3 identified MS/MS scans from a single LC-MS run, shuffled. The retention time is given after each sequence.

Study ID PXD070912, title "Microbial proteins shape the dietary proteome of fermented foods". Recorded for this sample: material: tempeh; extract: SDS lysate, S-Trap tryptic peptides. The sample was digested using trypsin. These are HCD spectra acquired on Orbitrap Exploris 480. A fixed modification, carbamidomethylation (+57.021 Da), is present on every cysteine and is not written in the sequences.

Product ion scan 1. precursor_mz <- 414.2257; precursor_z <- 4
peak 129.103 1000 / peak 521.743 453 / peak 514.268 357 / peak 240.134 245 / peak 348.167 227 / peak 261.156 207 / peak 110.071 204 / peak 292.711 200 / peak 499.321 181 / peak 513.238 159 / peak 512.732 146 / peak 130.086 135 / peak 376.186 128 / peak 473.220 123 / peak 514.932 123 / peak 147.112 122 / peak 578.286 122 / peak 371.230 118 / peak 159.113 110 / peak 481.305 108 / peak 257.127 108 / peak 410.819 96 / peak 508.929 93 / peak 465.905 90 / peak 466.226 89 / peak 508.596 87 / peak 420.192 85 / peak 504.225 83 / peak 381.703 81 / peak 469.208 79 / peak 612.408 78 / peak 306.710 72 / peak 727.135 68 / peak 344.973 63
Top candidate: IKEKLPGTHHHN[+0.9840]NK
Certainty: 90%
Alternatives: IKEKLPGTHHHNN[+0.9840]K (confidence 5%)
Positional isomers that this scan does not fully resolve.
Peak identities for the leading candidate: [(147.112, "y1"), (261.156, "y2"), (376.186, "y3"), (513.238, "y4"), (257.127, "y4^2"), (473.220, "y8^2"), (521.743, "y9^2"), (348.167, "y9^3"), (578.286, "y10^2"), (514.268, "y13^3"), (371.230, "b3"), (499.321, "b4"), (612.408, "b5"), (306.710, "b5^2"), (129.103, "y1-18"), (130.086, "y1-17"), (512.732, "y9-18^2"), (481.305, "b4-18"), (110.071, "Imm-H")]
Elution time: 31.2 minutes

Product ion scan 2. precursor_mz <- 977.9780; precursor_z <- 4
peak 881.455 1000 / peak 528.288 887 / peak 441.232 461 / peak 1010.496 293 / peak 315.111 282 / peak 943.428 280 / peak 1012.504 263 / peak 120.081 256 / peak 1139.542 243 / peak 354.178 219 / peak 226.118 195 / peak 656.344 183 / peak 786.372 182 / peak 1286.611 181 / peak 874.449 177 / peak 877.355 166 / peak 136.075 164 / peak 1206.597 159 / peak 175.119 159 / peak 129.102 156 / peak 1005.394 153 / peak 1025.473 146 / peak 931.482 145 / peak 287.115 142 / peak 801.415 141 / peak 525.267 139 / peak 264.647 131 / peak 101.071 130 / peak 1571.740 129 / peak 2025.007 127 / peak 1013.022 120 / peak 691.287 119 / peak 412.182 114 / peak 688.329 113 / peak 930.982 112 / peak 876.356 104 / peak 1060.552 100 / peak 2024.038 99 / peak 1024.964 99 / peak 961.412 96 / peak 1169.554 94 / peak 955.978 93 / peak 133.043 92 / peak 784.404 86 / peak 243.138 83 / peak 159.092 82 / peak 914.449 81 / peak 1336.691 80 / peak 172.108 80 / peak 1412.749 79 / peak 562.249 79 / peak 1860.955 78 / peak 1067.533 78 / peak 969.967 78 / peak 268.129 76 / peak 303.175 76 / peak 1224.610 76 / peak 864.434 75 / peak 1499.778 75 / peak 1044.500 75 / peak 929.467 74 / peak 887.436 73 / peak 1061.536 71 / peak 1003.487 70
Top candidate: GPQEIYIQQGKGIFGMIYPGCPSTFEEPQQPQQR
Certainty: 99%
Peak identities: [(175.119, "y1"), (303.175, "y2"), (528.288, "y4"), (264.647, "y4^2"), (656.344, "y5"), (784.404, "y6"), (881.455, "y7"), (441.232, "y7^2"), (1010.496, "y8"), (1139.542, "y9"), (1286.611, "y10"), (1571.740, "y13"), (786.372, "y13^2"), (943.428, "y16^2"), (1024.964, "y17^2"), (412.182, "b4"), (525.267, "b5"), (688.329, "b6"), (801.415, "b7"), (929.467, "b8"), (1412.749, "b13"), (874.449, "b16^2"), (1860.955, "b17"), (930.982, "b17^2"), (2024.038, "b18"), (1012.504, "b18^2"), (1169.554, "b21^2"), (864.434, "y7-17"), (226.118, "PQ internal"), (315.111, "PGC internal"), (354.178, "PQQ internal"), (562.249, "PSTFE internal"), (691.287, "PSTFEE internal"), (101.071, "Imm-Q"), (120.081, "Imm-F"), (133.043, "Imm-C(cam)"), (136.075, "Imm-Y"), (931.482, "b17^2 M+1"), (1025.473, "y17^2 M+1")]
Elution time: 98.2 minutes

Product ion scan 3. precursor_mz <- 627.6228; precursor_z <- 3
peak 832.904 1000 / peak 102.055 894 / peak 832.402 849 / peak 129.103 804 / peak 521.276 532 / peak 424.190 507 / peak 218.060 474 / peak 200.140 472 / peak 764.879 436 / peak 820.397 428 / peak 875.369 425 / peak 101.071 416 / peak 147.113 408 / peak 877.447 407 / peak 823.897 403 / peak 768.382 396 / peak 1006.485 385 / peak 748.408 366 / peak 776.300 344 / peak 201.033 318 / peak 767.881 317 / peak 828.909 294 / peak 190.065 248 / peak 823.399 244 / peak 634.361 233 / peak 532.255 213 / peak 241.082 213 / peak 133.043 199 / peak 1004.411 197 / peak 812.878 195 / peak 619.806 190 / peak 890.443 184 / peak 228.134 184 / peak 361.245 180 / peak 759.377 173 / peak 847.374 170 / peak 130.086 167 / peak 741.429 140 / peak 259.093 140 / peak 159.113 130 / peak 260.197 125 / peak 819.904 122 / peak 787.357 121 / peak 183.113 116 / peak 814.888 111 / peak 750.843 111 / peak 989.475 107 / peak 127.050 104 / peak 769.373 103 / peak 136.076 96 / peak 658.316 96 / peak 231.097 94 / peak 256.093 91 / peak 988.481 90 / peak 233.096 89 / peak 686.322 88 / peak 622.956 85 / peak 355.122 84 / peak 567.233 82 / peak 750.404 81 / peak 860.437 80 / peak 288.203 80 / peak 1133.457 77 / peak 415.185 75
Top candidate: GCETRN[+0.9840]GVEENICTLK
Certainty: 95%
Peak identities: [(147.113, "y1"), (260.197, "y2"), (361.245, "y3"), (521.276, "y4"), (634.361, "y5"), (748.408, "y6"), (877.447, "y7"), (1006.485, "y8"), (767.881, "y13^2"), (832.402, "y14^2"), (218.060, "b2"), (776.300, "b7"), (875.369, "b8"), (1004.411, "b9"), (1133.457, "b10"), (567.233, "b10^2"), (129.103, "y1-18"), (130.086, "y1-17"), (988.481, "y8-18"), (823.399, "y14-18^2"), (823.897, "y14-17^2"), (190.065, "a2"), (847.374, "a8"), (200.140, "NI-28 internal"), (228.134, "NI internal"), (231.097, "ET internal"), (241.082, "EE-18 internal"), (259.093, "EE internal"), (415.185, "GVEE internal"), (102.055, "Imm-E"), (133.043, "Imm-C(cam)"), (768.382, "y13^2 M+1"), (832.904, "y14^2 M+1"), (989.475, "y8-18 M+1")]
Elution time: 47.7 minutes